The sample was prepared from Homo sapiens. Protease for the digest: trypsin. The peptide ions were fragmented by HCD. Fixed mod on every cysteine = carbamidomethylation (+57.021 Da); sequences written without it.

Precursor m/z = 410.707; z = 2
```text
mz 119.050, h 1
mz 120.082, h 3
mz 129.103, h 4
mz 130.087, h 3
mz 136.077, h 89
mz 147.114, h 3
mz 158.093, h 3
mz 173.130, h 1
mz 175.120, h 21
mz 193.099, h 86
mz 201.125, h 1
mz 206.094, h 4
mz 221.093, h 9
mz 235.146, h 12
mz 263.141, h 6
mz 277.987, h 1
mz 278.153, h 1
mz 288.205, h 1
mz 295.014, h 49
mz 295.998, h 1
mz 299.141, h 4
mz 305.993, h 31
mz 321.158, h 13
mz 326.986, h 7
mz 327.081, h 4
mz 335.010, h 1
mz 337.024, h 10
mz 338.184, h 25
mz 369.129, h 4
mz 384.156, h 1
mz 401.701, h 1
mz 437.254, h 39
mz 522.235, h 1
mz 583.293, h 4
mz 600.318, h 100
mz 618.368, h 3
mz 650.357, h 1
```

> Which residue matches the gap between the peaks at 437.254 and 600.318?
The gap equals 163.064 and corresponds to tyrosine (Y), which has a residue mass of 163.063.

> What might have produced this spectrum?
GYYVYR
Confidence in the match: 90%
Next best: none

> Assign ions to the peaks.
136.077 is Imm-Y, 158.093 is y(1)-NH3, 175.120 is y(1), 193.099 is a(2), 221.093 is b(2), 235.146 is int. YV-CO, 263.141 is int. YV, 321.158 is y(2)-NH3, 338.184 is y(2), 384.156 is b(3), 401.701 is p-H2O²⁺, 437.254 is y(3), 583.293 is y(4)-NH3, 600.318 is y(4)